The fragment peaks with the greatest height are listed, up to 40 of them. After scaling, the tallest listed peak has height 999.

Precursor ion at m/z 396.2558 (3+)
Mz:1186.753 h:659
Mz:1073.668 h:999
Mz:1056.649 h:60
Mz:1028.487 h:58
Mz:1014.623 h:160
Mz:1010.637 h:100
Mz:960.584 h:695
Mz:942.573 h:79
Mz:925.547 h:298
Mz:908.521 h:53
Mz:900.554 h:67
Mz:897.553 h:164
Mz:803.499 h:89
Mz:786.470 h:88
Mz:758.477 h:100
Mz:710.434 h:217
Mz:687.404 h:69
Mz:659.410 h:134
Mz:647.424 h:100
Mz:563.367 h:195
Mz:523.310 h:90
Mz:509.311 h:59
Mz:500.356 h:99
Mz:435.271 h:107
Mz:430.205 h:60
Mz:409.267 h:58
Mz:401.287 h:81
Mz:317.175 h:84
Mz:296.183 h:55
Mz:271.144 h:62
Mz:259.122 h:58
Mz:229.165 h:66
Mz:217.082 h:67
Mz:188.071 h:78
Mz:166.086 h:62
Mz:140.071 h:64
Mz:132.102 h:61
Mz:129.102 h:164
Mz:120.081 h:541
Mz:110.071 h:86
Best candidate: RRLNFVRLL
Confidence: 99%
Elemental formula: C54H95N19O11 | Calculated monoisotopic mass: 1185.7458 Da | Matched intensity: 39% | Backbone bonds with an ion: 5 of 8 | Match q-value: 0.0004 | Source protein: Nuclear pore complex protein Nup93 (NUP93, Q8N1F7) | Protein positions: 524-532 | Observed mass: 1185.746 Da
Peak identities: parent = 1186.753, imm. F = 120.081, b7-NH3 = 925.547, a5 = 659.410, a6 = 758.477, y5 = 647.424, y4 = 500.356, b4-NH3 = 523.310, b6 = 786.470, y3 = 401.287, b7 = 942.573, b5 = 687.404, y1 = 132.102, b3-NH3 = 409.267, b2-NH3 = 296.183

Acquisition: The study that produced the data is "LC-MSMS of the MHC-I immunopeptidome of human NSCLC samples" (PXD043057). In terms of species, the sample is from Homo sapiens. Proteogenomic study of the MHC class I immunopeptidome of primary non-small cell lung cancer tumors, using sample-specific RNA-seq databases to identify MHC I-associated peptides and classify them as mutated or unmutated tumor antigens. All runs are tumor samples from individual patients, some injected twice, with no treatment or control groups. Sample details: material: lung tumor tissue; clinical group: non-small cell lung carcinoma; extract: MHC class I immunoprecipitation (W6/32), eluted peptides. Digestion protocol: none (no protease). The instrument in this experiment was orbitrap.